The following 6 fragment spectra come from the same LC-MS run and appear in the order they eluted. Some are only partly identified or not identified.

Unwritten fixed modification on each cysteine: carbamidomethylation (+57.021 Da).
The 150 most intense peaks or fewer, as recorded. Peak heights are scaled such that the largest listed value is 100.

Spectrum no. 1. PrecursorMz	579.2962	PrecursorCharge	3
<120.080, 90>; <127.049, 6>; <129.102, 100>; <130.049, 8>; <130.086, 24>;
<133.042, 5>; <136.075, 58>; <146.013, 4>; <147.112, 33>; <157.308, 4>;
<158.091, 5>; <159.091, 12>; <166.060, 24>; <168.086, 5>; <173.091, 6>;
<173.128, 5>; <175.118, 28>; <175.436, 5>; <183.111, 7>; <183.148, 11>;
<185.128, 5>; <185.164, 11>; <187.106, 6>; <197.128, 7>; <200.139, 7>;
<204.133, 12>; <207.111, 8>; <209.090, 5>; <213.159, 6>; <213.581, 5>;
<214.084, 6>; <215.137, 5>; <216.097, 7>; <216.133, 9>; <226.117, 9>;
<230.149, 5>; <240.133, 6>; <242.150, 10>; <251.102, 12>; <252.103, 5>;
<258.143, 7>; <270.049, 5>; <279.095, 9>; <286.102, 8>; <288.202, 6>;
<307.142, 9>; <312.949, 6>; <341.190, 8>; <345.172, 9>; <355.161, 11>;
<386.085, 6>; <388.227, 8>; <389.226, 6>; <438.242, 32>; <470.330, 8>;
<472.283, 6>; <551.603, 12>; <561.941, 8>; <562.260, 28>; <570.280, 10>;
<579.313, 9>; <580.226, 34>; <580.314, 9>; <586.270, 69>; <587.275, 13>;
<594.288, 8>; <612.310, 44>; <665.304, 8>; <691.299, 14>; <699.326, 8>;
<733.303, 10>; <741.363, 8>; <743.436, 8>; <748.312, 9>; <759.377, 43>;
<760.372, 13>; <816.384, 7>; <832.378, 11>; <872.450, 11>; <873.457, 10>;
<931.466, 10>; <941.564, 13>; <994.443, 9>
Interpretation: DKSKEFQLFSSPHGK with an M+1 precursor, 0.75; else DKSKEFQ[Deamidated]LFSSPHGK, 0.15
Deamidation and a 13C precursor both add about 1 Da.
Protein match: Serotransferrin (TF, P02787)
Ion assignments for the first candidate: 147.112 -> y1, 204.133 -> y2, 341.190 -> y3, 438.242 -> y4, 612.310 -> y6, 759.377 -> y7, 872.450 -> y8, 129.102 -> y1-H2O, 130.086 -> y1-NH3, 187.106 -> y2-NH3, 594.288 -> y6-H2O, 741.363 -> y7-H2O, 226.117 -> b2-H2O, 570.280 -> b5-H2O, 216.133 -> a2, 120.080 -> imm(F), 873.457 -> y8 iso1

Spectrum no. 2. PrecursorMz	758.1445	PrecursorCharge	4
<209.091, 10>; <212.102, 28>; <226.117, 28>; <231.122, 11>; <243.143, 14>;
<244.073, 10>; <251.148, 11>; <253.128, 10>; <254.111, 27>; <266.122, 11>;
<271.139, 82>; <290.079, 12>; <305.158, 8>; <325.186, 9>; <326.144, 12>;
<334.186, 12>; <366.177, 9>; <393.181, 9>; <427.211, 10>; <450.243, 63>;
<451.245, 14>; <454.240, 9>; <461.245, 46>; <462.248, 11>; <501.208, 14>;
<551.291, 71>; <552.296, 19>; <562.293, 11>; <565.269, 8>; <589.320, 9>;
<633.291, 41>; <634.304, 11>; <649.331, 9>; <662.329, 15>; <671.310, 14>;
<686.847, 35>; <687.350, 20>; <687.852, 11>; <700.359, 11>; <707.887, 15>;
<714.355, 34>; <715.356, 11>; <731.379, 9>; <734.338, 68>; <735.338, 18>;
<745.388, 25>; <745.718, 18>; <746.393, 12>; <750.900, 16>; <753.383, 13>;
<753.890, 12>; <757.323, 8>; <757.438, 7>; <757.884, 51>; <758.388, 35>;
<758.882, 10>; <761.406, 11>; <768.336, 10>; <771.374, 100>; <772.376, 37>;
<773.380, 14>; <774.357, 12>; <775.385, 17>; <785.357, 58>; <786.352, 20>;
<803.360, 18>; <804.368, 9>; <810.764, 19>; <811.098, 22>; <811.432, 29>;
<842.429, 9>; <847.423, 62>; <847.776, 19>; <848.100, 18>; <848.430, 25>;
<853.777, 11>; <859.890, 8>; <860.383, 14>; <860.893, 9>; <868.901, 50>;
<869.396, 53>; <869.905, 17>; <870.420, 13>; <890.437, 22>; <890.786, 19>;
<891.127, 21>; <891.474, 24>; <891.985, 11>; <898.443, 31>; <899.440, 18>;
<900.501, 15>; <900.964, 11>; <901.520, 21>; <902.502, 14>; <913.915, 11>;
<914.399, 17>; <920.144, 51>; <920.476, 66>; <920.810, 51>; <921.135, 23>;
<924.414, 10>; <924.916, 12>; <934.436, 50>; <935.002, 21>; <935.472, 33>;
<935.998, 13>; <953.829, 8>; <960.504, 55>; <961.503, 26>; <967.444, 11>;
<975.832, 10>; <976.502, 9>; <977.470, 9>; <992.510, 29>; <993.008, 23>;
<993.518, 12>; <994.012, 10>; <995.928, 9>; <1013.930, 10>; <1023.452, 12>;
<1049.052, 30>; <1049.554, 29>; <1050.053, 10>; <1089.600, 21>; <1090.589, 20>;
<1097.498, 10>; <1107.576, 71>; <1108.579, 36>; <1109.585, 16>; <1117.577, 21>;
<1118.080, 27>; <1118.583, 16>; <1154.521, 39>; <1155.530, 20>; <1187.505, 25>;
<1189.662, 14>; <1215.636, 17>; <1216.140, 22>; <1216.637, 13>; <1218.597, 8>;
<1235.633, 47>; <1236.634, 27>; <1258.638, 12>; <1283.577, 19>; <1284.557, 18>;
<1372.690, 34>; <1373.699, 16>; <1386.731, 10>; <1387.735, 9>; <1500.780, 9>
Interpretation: NGVAQEPVHLDSPAIKHQFLLTGDTQGR with an M+1 precursor, 0.85; else NGVAQ[Deamidated]EPVHLDSPAIKHQFLLTGDTQGR, 0.05
Deamidation and a 13C precursor both add about 1 Da.
PTMs: none
Calculated mass: 3027.5526 Da
Protein match: Alpha-1B-glycoprotein (A1BG, P04217)
Ion assignments for the first candidate: 461.245 -> y4, 231.122 -> y4++, 633.291 -> y6, 734.338 -> y7, 847.423 -> y8, 960.504 -> y9, 1107.576 -> y10, 1235.633 -> y11, 1372.690 -> y12, 686.847 -> y12++, 1500.780 -> y13, 750.900 -> y13++, 891.474 -> y16++, 935.002 -> y17++, 992.510 -> y18++, 1049.052 -> y19++, 1117.577 -> y20++, 745.388 -> y20+++, 1215.636 -> y22++, 810.764 -> y22+++, 853.777 -> y23+++, 920.144 -> y25+++, 271.139 -> b3, 1218.597 -> y11-NH3, 253.128 -> b3-H2O, 254.111 -> b3-NH3, 243.143 -> a3, 753.383 -> prec-H2O++++, 334.186 -> PVH internal, 366.177 -> HLD internal, 562.293 -> PVHLD internal, 649.331 -> PVHLDS internal, 462.248 -> y4 iso1, 687.350 -> y12++ iso1, 687.852 -> y12++ iso2, 735.338 -> y7 iso1, 745.718 -> y20+++ iso1, 811.098 -> y22+++ iso1, 811.432 -> y22+++ iso2, 848.430 -> y8 iso1, 920.476 -> y25+++ iso1, 920.810 -> y25+++ iso2, 961.503 -> y9 iso1, 993.008 -> y18++ iso1, 993.518 -> y18++ iso2, 994.012 -> y18++ iso3, 1049.554 -> y19++ iso1, 1050.053 -> y19++ iso2, 1108.579 -> y10 iso1, 1109.585 -> y10 iso2, 1118.080 -> y20++ iso1, 1118.583 -> y20++ iso2, 1216.140 -> y22++ iso1, 1216.637 -> y22++ iso2, 1236.634 -> y11 iso1, 1373.699 -> y12 iso1

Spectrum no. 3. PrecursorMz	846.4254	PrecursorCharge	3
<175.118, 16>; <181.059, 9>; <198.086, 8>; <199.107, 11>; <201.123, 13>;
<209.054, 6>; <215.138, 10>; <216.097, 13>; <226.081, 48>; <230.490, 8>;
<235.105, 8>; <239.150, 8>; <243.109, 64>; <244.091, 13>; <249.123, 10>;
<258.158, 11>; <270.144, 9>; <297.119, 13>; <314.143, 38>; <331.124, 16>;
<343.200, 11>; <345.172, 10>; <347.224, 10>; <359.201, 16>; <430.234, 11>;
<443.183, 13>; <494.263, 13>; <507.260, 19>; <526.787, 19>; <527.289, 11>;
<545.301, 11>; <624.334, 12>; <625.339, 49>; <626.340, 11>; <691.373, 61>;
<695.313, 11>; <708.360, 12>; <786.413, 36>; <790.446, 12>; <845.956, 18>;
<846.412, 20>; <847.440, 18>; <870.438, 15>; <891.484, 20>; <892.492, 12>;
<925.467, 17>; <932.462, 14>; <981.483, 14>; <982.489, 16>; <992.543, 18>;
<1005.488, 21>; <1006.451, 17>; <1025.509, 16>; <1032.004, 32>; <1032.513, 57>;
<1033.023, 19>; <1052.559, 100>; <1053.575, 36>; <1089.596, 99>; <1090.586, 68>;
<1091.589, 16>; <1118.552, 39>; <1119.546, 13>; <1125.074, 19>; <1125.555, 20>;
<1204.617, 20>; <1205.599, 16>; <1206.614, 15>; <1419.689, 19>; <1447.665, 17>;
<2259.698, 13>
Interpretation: NQAEAQ[Deamidated]KVTFSQDPTTVALCISK, 0.90; else NQAEAQKVTFSQDPTTVALCISK with an M+1 precursor, 0.10
Deamidation and a 13C precursor both add about 1 Da.
PTMs: deamidation on Q6
Calculated mass: 2536.2479 Da
Protein match: Nectin-2 (NECTIN2, Q92692)
Ion assignments for the first candidate: 347.224 -> y3, 507.260 -> y4, 691.373 -> y6, 790.446 -> y7, 891.484 -> y8, 992.543 -> y9, 1089.596 -> y10, 545.301 -> y10++, 1204.617 -> y11, 1419.689 -> y13, 243.109 -> b2, 314.143 -> b3, 443.183 -> b4, 870.438 -> b8, 1118.552 -> b10, 1205.599 -> b11, 226.081 -> b2-NH3, 297.119 -> b3-NH3, 198.086 -> SQ-H2O internal, 199.107 -> PT internal, 201.123 -> VT internal, 216.097 -> SQ internal, 235.105 -> FS internal, 244.091 -> QD internal, 249.123 -> TF internal, 331.124 -> SQD internal, 892.492 -> y8 iso1, 1119.546 -> b10 iso1

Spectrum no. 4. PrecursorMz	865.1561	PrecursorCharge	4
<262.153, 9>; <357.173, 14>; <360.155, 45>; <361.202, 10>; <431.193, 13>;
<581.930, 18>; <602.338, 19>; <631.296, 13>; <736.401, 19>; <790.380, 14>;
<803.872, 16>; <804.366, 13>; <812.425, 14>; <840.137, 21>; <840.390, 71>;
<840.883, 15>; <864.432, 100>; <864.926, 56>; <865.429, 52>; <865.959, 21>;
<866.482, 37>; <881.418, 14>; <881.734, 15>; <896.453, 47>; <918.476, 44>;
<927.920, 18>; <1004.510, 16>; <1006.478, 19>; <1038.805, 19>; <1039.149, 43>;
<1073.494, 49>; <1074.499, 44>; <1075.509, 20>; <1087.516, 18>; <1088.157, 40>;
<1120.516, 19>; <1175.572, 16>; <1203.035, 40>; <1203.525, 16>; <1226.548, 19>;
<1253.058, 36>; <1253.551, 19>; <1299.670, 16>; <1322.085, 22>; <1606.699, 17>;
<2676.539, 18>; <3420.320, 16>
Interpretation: VPFDAATLHTSTAMAAQ[Deamidated]HGMDDDGTGQKQIWR, 0.45; else VPFDAATLHTSTAMAAQHGMDDDGTGQKQIWR with an M+1 precursor, 0.40; else none of these, 0.15
Deamidation and a 13C precursor both add about 1 Da.
Protein match: Gelsolin (GSN, P06396)
Ion assignments for the first candidate: 361.202 -> y2, 602.338 -> y4, 1606.699 -> y14, 803.872 -> y14++, 581.930 -> y15+++, 1073.494 -> y19++, 1203.035 -> y22++, 1322.085 -> y24++, 881.734 -> y24+++, 1038.805 -> y29+++, 840.390 -> y31++++, 927.920 -> y16-H2O++, 360.155 -> PFD internal, 431.193 -> PFDA internal, 804.366 -> y14++ iso1

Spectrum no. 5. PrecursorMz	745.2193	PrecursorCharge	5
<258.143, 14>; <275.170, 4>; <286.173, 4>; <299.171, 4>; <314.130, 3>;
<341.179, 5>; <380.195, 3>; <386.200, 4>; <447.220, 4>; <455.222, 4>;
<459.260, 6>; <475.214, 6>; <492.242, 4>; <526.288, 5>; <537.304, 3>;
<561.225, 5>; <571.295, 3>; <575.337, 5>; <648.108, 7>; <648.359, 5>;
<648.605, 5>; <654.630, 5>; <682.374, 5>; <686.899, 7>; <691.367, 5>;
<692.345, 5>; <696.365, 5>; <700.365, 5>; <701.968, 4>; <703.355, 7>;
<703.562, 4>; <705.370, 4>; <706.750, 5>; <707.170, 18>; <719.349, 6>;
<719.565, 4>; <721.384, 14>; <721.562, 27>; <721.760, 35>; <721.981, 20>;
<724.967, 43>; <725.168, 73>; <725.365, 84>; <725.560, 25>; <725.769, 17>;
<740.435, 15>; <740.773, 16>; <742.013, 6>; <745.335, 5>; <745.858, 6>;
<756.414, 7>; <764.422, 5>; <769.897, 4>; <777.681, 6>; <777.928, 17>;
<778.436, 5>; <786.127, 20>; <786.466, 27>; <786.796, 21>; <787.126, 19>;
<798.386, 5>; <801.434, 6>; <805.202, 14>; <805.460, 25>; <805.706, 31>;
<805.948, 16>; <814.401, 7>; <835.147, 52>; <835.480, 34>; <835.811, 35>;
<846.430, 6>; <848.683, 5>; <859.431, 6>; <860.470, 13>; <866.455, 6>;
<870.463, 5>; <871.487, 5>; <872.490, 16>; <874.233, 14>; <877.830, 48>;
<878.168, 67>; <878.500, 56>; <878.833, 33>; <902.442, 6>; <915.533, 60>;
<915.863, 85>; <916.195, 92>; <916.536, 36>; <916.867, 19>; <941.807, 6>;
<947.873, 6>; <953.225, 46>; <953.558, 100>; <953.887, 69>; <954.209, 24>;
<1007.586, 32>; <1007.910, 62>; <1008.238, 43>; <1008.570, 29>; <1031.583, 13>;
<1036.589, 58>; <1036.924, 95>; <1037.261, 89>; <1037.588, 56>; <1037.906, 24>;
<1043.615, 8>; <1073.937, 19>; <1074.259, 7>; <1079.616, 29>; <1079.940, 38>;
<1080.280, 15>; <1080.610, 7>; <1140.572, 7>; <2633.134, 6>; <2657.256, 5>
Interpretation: TQSGLQSYLLQFHGLVRLVHQERTLAFPLTIR, 0.90
PTMs: none
Calculated mass: 3721.0580 Da
Protein match: Endothelial protein C receptor (PROCR, Q9UNN8)
Ion assignments: 740.435 -> y19+++, 786.127 -> y20+++, 835.147 -> y21+++, 877.830 -> y22+++, 915.533 -> y23+++, 953.225 -> y24+++, 1007.586 -> y25+++, 1036.589 -> y26+++, 258.143 -> SGL internal, 286.173 -> TLA internal, 299.171 -> GLQ internal, 386.200 -> QSGL internal, 459.260 -> FPLT internal, 492.242 -> LQSY internal, 740.773 -> y19+++ iso1, 786.466 -> y20+++ iso1, 786.796 -> y20+++ iso2, 787.126 -> y20+++ iso3, 835.480 -> y21+++ iso1, 835.811 -> y21+++ iso2, 878.168 -> y22+++ iso1, 878.500 -> y22+++ iso2, 878.833 -> y22+++ iso3, 915.863 -> y23+++ iso1, 916.195 -> y23+++ iso2, 916.536 -> y23+++ iso3, 953.558 -> y24+++ iso1, 953.887 -> y24+++ iso2, 1036.924 -> y26+++ iso1, 1037.261 -> y26+++ iso2, 1037.588 -> y26+++ iso3

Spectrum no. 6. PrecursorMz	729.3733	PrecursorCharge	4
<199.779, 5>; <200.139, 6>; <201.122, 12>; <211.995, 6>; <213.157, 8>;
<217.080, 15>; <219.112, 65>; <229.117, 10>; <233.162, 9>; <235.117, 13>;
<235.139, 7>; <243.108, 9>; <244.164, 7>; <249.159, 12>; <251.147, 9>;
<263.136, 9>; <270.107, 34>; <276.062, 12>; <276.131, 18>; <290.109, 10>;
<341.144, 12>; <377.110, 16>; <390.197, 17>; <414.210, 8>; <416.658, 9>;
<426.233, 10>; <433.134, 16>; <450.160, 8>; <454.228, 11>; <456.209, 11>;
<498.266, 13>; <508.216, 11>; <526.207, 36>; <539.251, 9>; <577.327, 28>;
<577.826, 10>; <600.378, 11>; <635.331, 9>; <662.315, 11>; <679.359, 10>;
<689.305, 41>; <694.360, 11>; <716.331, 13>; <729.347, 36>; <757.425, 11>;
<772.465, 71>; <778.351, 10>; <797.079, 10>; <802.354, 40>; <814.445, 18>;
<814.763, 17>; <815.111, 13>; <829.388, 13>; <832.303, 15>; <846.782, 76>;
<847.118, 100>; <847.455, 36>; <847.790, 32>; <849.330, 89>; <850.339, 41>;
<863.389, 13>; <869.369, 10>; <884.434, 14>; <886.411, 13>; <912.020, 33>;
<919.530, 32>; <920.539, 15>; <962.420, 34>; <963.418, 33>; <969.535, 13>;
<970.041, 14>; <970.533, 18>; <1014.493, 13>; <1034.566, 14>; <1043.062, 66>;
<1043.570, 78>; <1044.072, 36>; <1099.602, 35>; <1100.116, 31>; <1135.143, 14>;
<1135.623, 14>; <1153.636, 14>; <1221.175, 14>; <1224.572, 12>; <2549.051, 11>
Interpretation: TDCPGDALFDLLRTWPHFTATVKPR, 0.99
PTMs: only the fixed ones
Calculated mass: 2913.4596 Da
Protein match: N-acetylmuramoyl-L-alanine amidase (PGLYRP2, Q96PD5)
Ion assignments: 600.378 -> y5, 772.465 -> y7, 919.530 -> y8, 1153.636 -> y10, 577.327 -> y10++, 912.020 -> y15++, 969.535 -> y16++, 1043.062 -> y17++, 1099.602 -> y18++, 1135.143 -> y19++, 1221.175 -> y21++, 814.445 -> y21+++, 846.782 -> y22+++, 217.080 -> b2, 377.110 -> b3, 1135.623 -> y10-H2O, 1034.566 -> y17-NH3++, 270.107 -> PGD internal, 341.144 -> PGDA internal, 454.228 -> PGDAL internal, 577.826 -> y10++ iso1, 847.118 -> y22+++ iso1, 847.455 -> y22+++ iso2, 847.790 -> y22+++ iso3, 920.539 -> y8 iso1, 970.041 -> y16++ iso1, 1043.570 -> y17++ iso1, 1044.072 -> y17++ iso2

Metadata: This sample is of Homo sapiens origin. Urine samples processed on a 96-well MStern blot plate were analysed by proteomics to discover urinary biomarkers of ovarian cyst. Conditions of this sample: material: urine; method: MStern blot, Q Exactive, 75 min gradient, DDA. The protease here was trypsin. The spectra were recorded with HCD fragmentation.